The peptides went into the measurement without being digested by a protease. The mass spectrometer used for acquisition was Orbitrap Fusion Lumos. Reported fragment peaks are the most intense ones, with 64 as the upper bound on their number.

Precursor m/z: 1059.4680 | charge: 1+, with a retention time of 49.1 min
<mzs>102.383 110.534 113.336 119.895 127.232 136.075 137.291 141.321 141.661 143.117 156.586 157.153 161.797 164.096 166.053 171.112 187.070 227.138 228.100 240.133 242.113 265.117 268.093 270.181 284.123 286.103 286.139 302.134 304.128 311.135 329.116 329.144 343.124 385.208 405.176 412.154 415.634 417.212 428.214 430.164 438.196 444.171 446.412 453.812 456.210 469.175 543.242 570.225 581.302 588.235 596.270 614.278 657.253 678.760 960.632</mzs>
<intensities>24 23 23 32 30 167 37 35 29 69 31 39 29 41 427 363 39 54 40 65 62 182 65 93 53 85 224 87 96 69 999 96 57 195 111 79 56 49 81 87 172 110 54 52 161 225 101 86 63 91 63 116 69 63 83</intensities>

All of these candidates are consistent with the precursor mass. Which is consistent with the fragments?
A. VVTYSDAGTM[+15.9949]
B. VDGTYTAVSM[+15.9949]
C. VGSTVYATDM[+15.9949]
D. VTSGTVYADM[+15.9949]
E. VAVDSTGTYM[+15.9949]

E, that is, VAVDSTGTYM[+15.9949]. Ion matches (b and y): 1 for A, 1 for B, 1 for C, 1 for D and 7 for E.

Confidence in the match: 0.99
Ions assigned: y2 329.116, y1 166.053, b2 171.112, y4-H2O 469.175, internal AVD 286.139, b4 385.208, y2-CH4SO 265.117, immonium Y 136.075, b3 270.181, y5 588.235, internal VDS 302.134, y3 430.164, y5-H2O 570.225, y3-H2O 412.154, a2 143.117, y6-H2O 657.253, internal VDS-H2O 284.123